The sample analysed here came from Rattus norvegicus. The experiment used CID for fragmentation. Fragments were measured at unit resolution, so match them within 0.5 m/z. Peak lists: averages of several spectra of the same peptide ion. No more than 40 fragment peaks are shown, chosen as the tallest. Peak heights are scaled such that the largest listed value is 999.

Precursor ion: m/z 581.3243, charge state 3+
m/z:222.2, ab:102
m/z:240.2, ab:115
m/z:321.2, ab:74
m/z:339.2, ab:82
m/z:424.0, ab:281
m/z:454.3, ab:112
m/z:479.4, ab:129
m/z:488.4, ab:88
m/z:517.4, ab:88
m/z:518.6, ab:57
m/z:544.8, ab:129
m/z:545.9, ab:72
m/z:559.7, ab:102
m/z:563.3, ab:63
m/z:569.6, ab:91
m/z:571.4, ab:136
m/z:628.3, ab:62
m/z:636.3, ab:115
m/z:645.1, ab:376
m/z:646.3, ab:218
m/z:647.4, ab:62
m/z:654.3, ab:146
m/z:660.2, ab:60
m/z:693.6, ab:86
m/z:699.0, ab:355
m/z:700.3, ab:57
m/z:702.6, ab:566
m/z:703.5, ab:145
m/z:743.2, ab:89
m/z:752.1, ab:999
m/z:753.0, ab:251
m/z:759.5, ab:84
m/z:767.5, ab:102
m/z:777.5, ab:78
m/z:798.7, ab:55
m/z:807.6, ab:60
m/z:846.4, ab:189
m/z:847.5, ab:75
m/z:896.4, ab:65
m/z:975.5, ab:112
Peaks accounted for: 517.4 = y4, 759.5 = y6, 846.4 = y7, 424.0 = y7++, 975.5 = y8, 488.4 = y8++, 544.8 = y9++, 645.1 = y11++, 702.6 = y12++, 752.1 = y13++, 240.2 = b2, 339.2 = b3, 454.3 = b4, 654.3 = b6, 767.5 = b7, 896.4 = b8, 798.7 = b14++, 628.3 = y5-H2O, 479.4 = y8-H2O++, 693.6 = y12-H2O++, 222.2 = b2-H2O, 321.2 = b3-H2O, 847.5 = y7 iso1
Peptide call: Q(pyro)KVDSLLESLEKIEK
Estimated confidence: almost certain, 99%
Calculated mass: 1740.9509 Da
Residues whose order the peaks leave open: Q1-K2, S5-L6, L10-E11, K12-E14